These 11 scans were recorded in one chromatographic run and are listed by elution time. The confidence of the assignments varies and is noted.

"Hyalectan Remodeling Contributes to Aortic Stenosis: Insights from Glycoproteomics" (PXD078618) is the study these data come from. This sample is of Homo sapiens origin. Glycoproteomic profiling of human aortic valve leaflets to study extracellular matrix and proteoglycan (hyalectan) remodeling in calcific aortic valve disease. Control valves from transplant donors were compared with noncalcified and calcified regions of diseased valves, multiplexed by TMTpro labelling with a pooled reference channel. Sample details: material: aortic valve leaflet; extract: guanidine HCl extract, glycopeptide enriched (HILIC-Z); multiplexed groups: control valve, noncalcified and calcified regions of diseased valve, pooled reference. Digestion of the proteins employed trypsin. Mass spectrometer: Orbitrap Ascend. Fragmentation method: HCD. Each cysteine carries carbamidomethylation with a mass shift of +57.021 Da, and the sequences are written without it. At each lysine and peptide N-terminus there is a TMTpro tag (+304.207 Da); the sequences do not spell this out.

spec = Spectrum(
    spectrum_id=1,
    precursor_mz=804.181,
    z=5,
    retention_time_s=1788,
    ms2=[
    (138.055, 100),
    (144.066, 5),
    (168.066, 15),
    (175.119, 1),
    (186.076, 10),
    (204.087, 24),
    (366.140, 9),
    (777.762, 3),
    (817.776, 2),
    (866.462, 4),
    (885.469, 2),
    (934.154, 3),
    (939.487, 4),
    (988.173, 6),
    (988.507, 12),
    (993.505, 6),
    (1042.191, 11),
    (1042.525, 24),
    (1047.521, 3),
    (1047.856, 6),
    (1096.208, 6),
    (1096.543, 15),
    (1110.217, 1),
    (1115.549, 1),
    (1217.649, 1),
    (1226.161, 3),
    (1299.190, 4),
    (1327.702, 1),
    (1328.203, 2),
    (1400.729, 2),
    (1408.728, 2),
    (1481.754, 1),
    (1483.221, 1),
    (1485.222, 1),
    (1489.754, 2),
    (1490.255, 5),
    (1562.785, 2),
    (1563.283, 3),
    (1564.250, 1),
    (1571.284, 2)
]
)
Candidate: unidentified
Precursor neutral mass: 4015.869 Da

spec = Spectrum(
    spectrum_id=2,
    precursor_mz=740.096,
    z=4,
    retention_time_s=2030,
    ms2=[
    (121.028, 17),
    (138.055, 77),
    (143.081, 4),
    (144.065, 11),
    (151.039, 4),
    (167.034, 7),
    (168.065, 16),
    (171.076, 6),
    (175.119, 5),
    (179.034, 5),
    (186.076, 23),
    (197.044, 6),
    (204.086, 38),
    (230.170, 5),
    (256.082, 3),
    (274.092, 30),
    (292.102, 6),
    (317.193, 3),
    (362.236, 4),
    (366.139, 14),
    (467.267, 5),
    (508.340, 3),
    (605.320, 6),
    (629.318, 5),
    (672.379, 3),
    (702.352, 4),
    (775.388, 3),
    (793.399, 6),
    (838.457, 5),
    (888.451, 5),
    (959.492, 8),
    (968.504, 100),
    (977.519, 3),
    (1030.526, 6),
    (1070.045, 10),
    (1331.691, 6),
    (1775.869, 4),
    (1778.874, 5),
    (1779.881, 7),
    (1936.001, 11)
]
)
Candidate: GQDSTIAASEQQVAAR with O-linked sugar of composition HexNAc2Hex2NeuAc1 (+1021.360 Da); the site is not settled (fairly high)
Precursor neutral mass: 2956.355 Da
Labelled peaks:
y1	175.119
y3	317.193
y6	672.379
y8	888.451
y9	959.492
y10	1030.526
y13	1331.691
b1	362.236
b3	605.320
b5	793.399
b7	977.519
b5-H2O	775.388
ox HexNAc fragment	138.055
ox HexNAc fragment	144.065
ox HexNAc-2H2O	168.065
ox HexNAc-H2O	186.076
ox HexNAc	204.086
ox NeuAc-H2O	274.092
ox NeuAc	292.102
ox HexHexNAc	366.139
Y0++	968.504
Y1++	1070.045
Y0	1936.001
internal AA	143.081

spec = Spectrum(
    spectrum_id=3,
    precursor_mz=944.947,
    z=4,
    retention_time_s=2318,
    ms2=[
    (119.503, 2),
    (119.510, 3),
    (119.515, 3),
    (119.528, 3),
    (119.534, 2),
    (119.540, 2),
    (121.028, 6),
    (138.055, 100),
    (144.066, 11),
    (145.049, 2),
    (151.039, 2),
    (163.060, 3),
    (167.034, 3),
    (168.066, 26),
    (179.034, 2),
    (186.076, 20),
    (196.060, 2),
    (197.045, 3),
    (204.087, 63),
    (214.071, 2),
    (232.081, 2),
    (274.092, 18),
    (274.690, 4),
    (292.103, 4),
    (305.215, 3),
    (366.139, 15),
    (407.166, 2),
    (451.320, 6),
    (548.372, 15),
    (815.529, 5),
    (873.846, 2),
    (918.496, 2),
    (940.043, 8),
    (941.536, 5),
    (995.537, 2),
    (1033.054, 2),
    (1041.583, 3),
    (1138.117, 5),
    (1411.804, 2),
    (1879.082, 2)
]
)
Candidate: none found
Precursor neutral mass: 3775.759 Da

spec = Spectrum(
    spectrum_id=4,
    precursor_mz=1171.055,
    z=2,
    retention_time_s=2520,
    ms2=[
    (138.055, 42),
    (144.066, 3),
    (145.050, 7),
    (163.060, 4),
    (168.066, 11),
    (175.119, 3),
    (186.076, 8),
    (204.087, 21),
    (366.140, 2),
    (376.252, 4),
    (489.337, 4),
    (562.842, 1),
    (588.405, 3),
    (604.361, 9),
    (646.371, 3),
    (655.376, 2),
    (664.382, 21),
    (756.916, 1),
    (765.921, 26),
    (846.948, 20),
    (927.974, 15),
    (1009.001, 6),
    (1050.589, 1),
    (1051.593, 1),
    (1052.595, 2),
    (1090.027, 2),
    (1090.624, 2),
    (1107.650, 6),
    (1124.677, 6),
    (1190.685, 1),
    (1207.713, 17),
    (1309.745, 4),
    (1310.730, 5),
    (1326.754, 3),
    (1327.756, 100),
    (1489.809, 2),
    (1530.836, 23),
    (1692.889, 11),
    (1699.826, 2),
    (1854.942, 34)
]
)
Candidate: ALVN[Glycan:HexNAc2Hex5]FTR (fairly high)
Backbone bonds with an ion: 4 of 6
Precursor neutral mass: 2340.095 Da
Labelled peaks:
y1	175.119
b1	376.252
b2	489.337
b3	588.405
ox HexNAc fragment	138.055
ox HexNAc fragment	144.066
ox HexNAc-2H2O	168.066
ox HexNAc-H2O	186.076
ox HexNAc	204.087
ox HexHexNAc	366.140
Y0++	562.842
Y1++	664.382
Y2++	765.921
Y3++	846.948
Y4++	927.974
Y5++	1009.001
Y0	1124.677
Y1	1327.756
Y2	1530.836
Y3	1692.889
Y4	1854.942

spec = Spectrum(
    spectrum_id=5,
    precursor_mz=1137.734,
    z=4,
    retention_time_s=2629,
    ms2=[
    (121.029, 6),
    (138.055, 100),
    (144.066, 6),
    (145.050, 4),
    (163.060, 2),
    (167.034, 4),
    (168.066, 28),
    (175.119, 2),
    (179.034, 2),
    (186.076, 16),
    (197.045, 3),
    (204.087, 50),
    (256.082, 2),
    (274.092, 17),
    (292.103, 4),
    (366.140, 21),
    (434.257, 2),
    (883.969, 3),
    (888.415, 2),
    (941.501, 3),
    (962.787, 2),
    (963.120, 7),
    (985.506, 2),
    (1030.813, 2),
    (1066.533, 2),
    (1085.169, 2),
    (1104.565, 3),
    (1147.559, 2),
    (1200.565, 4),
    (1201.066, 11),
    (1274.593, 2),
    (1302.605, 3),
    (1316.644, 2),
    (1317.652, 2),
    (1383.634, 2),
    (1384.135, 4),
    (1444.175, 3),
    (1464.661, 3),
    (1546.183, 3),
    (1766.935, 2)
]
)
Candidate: none found
Precursor neutral mass: 4546.907 Da

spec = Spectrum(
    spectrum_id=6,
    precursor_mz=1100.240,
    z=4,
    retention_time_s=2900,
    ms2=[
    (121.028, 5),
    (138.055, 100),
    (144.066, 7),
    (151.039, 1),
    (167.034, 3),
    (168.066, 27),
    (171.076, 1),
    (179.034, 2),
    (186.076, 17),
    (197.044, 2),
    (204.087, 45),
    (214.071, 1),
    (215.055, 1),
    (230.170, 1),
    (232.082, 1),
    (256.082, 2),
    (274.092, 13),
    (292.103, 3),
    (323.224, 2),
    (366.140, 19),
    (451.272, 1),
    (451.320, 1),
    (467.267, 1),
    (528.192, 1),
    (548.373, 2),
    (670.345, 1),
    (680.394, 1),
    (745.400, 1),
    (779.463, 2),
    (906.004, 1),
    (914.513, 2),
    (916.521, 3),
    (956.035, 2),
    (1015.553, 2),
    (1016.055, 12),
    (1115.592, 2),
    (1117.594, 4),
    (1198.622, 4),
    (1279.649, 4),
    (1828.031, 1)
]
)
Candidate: EVFVHPN[Glycan:HexNAc5Hex6NeuAc2]YSK (fairly high)
Backbone bonds with an ion: 4 of 9
Precursor neutral mass: 4396.931 Da
Labelled peaks:
y1	451.320
b3	680.394
b4	779.463
b5	916.521
ox HexNAc fragment	138.055
ox HexNAc fragment	144.066
ox HexNAc-2H2O	168.066
ox HexNAc-H2O	186.076
ox HexNAc	204.087
ox NeuAc-H2O	274.092
ox NeuAc	292.103
ox HexHexNAc	366.140
ox Hex2HexNAc	528.192
Y2+++	745.400
Y0++	914.513
Y1++	1016.055
Y2++	1117.594
Y3++	1198.622
Y4++	1279.649
Y0	1828.031

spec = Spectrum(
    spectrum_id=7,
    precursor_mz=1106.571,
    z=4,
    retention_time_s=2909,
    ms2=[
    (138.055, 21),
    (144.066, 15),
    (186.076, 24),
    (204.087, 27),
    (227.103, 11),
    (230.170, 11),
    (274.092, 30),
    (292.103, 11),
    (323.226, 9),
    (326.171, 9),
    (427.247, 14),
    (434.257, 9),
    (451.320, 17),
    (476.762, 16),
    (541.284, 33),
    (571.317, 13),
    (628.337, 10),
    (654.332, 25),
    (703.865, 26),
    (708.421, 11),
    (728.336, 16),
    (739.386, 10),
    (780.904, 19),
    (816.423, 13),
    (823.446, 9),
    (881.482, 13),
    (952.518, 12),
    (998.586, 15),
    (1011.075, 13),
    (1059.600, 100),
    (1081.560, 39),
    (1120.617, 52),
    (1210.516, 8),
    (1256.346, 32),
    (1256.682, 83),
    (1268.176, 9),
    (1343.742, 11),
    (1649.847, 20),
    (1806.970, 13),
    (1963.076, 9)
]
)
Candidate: EHGPGVAEPEVATAPPEKEIPSLDQEK plus O-linked sugar of composition HexNAc1Hex1NeuAc1 (+656.228 Da), site not determined (fairly high)
Precursor neutral mass: 4422.255 Da
Labelled peaks:
y1	451.320
y3	708.421
y4	823.446
y7	1120.617
y12++	1011.075
y13++	1059.600
y19++	1343.742
b1	434.257
b2	571.317
b3	628.337
b6	881.482
b7	952.518
b7++	476.762
b8	1081.560
b8++	541.284
b10++	654.332
b11++	703.865
b12++	739.386
b14	1649.847
b13-H2O++	780.904
b14-H2O++	816.423
ox HexNAc fragment	138.055
ox HexNAc fragment	144.066
ox HexNAc-H2O	186.076
ox HexNAc	204.087
ox NeuAc-H2O	274.092
ox NeuAc	292.103
Y0+++	1256.346
internal EP	227.103
internal PEV	326.171
internal PPEKEI	998.586
Y0+++ 13C	1256.682

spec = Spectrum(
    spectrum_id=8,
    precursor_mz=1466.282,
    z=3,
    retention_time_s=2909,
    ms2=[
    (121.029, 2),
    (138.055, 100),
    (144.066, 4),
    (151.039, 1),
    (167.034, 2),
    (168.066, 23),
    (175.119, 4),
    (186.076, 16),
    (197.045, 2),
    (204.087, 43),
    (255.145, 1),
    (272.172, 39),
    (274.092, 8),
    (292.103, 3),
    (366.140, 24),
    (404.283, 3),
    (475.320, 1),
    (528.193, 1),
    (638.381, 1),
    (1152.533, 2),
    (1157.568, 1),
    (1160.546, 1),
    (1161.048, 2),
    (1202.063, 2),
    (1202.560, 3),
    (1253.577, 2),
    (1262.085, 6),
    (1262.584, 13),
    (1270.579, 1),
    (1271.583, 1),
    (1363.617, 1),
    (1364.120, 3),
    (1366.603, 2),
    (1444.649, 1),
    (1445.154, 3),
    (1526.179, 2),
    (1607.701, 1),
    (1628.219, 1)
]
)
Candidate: unidentified
Precursor neutral mass: 4395.824 Da

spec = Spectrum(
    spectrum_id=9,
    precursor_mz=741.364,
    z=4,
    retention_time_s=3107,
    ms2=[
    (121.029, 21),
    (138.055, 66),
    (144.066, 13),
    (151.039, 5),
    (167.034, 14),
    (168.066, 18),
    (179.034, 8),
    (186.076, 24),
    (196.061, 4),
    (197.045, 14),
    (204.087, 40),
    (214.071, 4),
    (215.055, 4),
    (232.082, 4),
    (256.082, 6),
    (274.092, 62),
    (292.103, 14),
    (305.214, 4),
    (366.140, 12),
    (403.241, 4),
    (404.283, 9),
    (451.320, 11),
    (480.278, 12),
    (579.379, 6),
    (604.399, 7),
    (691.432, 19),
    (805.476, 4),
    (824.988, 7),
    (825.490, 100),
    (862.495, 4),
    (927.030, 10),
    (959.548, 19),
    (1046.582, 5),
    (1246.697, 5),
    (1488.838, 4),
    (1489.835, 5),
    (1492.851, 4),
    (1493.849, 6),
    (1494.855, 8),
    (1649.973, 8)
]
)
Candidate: VSLSPGPEQK, carrying O-linked sugar of composition HexNAc2Hex2NeuAc2 (+1312.455 Da) at an undetermined site (fairly high)
Precursor neutral mass: 2961.427 Da
Labelled peaks:
y1	451.320
y2	579.379
y4	805.476
y4++	403.241
y5	862.495
y6	959.548
y6++	480.278
y7	1046.582
y9	1246.697
b1	404.283
b3	604.399
b4	691.432
ox HexNAc fragment	138.055
ox HexNAc fragment	144.066
ox HexNAc-2H2O	168.066
ox HexNAc-H2O	186.076
ox HexNAc	204.087
ox NeuAc-H2O	274.092
ox NeuAc	292.103
ox HexHexNAc	366.140
Y0++	825.490
Y1++	927.030
Y0	1649.973
tag ion	305.214

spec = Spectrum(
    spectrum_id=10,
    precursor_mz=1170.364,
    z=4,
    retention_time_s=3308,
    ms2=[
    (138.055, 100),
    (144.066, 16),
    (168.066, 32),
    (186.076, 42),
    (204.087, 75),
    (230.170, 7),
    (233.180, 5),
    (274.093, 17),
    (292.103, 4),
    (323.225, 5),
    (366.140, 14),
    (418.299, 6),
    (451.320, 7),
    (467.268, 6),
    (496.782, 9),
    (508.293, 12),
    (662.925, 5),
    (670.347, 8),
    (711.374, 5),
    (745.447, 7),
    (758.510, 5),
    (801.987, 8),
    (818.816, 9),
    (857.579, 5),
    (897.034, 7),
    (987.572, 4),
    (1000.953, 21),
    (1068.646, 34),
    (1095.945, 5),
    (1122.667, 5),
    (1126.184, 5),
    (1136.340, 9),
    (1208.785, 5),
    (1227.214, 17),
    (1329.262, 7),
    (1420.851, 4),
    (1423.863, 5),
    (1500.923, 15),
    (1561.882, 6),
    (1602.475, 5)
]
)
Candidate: none found
Precursor neutral mass: 4677.427 Da

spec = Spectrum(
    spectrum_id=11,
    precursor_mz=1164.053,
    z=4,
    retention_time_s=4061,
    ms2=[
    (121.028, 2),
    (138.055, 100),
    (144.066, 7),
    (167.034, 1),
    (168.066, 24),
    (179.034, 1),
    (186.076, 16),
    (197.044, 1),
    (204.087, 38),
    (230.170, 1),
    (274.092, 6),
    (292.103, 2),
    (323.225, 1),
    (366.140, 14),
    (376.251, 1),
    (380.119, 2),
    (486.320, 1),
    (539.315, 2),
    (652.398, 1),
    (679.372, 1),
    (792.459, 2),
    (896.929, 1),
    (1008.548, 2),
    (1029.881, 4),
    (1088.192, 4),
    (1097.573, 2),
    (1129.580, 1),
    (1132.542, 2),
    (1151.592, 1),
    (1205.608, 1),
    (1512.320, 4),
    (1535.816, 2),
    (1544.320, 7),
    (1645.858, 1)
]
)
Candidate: unidentified
Precursor neutral mass: 4652.183 Da